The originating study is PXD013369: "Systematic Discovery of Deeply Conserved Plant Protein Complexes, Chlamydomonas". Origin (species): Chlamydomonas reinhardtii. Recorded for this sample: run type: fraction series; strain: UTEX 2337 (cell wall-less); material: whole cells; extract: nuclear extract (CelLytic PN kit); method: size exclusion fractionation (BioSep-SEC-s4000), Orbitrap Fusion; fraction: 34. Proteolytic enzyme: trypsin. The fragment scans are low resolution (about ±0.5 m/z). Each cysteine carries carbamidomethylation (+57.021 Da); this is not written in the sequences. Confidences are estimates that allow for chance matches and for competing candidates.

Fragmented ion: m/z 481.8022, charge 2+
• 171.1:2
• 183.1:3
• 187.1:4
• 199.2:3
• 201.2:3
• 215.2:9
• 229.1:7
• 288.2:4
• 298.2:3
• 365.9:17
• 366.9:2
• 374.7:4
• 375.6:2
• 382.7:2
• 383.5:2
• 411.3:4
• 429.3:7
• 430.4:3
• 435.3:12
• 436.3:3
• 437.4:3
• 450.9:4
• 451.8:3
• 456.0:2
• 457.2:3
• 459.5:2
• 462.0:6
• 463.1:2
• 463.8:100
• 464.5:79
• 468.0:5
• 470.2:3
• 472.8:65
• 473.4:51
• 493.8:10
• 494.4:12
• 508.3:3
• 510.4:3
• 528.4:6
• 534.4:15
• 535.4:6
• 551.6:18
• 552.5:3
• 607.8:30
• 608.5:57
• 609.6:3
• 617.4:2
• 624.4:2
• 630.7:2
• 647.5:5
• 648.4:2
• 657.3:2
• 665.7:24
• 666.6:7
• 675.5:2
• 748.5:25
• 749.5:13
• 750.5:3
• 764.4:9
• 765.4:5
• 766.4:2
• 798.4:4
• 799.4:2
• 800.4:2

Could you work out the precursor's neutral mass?
Computed: 961.590 Da. Method: (m/z − 1.00728) × 2.

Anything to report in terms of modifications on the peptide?
No.

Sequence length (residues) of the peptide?
Residue count: 8.

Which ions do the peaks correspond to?
435.3 y3, 534.4 y4, 748.5 y6, 215.2 b2, 429.3 b4, 528.4 b5, 675.5 b6, 365.9 y6-H2O^2, 298.2 b3-H2O, 411.3 b4-H2O, 510.4 b5-H2O, 187.1 a2, 472.8 p-H2O^2, 436.3 y3 isotope, 535.4 y4 isotope, 749.5 y6 isotope

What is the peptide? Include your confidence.
#1 LTTIVFIR	0.99